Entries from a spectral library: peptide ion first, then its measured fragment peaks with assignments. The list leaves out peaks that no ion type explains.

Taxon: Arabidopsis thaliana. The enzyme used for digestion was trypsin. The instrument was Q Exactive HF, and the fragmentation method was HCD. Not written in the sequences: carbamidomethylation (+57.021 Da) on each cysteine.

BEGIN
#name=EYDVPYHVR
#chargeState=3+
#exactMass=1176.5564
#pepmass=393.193
1. (336.185 999) "y5^2+"
2. (136.076 961) "Y immonium"
3. (671.360 558) "y5"
4. (175.119 457) "y1"
5. (411.248 451) "y3"
6. (574.308 385) "y4"
7. (102.055 285) "a1"
8. (390.131 102) "b3-H2O"
9. (110.071 92) "H immonium"
END
Est. probability: 99%

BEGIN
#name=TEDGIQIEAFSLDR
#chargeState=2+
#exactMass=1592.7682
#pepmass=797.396
1. (1078.552 999) "y9"
2. (837.411 755) "y7"
3. (950.495 530) "y8"
4. (488.236 401) "a5"
5. (498.218 401) "b5-H2O"
6. (231.097 401) "b2"
7. (403.145 387) "b4"
8. (175.119 337) "y1"
9. (516.227 319) "b5"
10. (708.367 294) "y6"
11. (316.150 275) "int(SLD)"
12. (203.102 270) "a2"
13. (120.081 222) "F immonium"
14. (490.259 195) "y4"
15. (1061.527 186) "y9-NH3"
16. (346.123 175) "b3"
17. (637.330 170) "y5"
END
Est. probability: 90%

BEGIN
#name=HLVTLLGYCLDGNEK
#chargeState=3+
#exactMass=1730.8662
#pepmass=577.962
1. (136.076 999) "Y immonium"
2. (129.102 377) "y1-H2O"
3. (562.247 302) "y5"
4. (835.365 272) "y7"
5. (675.326 265) "y6"
6. (110.072 259) "H immonium"
7. (734.454 182) "b7"
8. (201.123 180) "int(VT)"
9. (447.218 165) "y4"
10. (564.350 161) "b5"
11. (251.149 160) "b2"
12. (173.128 142) "int(VT-CO)"
13. (229.118 142) "int(LD)"
14. (147.112 132) "y1"
15. (133.043 127) "C(cam) immonium"
16. (546.341 73) "b5-H2O"
17. (102.055 64) "E immonium"
18. (199.180 59) "int(LL-CO)"
19. (130.086 55) "y1-NH3"
20. (451.264 52) "b4"
21. (677.434 49) "b6"
22. (433.252 48) "b4-H2O"
23. (536.356 48) "a5"
24. (998.430 38) "y8"
25. (227.177 37) "int(LL)"
26. (223.154 34) "a2"
END
Est. probability: 99%

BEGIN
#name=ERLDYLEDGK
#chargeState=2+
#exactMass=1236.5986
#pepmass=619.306
1. (204.134 999) "y2"
2. (1034.479 660) "b8"
3. (319.161 470) "y3"
4. (129.102 385) "y1-H2O"
5. (610.301 381) "precursor-H2O^2+"
6. (919.451 329) "b7"
7. (514.263 280) "b4"
8. (147.113 239) "y1"
9. (790.408 227) "b6"
10. (554.786 220) "y9^2+"
11. (1091.504 202) "b9"
12. (677.324 177) "b5"
13. (130.086 167) "y1-NH3"
14. (448.205 144) "y4"
15. (186.124 128) "y2-H2O"
16. (136.076 103) "Y immonium"
17. (430.191 46) "y4-H2O"
18. (187.108 46) "y2-NH3"
19. (301.150 44) "y3-H2O"
20. (286.148 42) "b2"
21. (561.289 40) "y5"
22. (269.123 36) "b2-NH3"
23. (1016.475 35) "b8-H2O"
24. (952.454 35) "y8"
25. (102.056 33) "a1"
26. (229.117 28) "int(LD)"
27. (839.385 27) "y7"
28. (762.420 26) "a6"
29. (245.077 23) "int(ED)"
END
Est. probability: 99%